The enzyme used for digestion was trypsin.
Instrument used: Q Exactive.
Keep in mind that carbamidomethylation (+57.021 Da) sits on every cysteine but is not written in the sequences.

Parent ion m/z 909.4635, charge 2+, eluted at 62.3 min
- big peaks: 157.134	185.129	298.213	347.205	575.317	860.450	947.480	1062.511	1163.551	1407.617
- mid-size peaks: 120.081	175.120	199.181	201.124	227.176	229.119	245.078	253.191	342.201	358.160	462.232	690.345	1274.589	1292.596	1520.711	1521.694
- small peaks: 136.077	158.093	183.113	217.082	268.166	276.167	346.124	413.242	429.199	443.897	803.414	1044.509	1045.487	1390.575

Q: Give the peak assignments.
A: 175.120 is y1 +R | 276.167 is y2 +T | 347.205 is y3 +A | 462.232 is y4 +D | 575.317 is y5 +I | 690.345 is y6 +D | 860.450 is y8 +GL | 947.480 is y9 +S | 1062.511 is y10 +D | 1163.551 is y11 +T | 1292.596 is y12 +E | 1407.617 is y13 +D | 1520.711 is y14 +L | 185.129 is b2 +LA | 298.213 is b3 +I | 158.093 is y1-NH3 | 1044.509 is y10-H2O | 1045.487 is y10-NH3 | 1274.589 is y12-H2O | 157.134 is a2 | 199.181 is int IL-CO | 201.124 is int LD-CO | 217.082 is int TD | 227.176 is int IL | 229.119 is int LD | 245.078 is int DE | 342.201 is int ILD | 346.124 is int DET | 358.160 is int LDE | 413.242 is int AILD

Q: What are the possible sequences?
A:
1. LAILDETDSGLDIDATR [99%]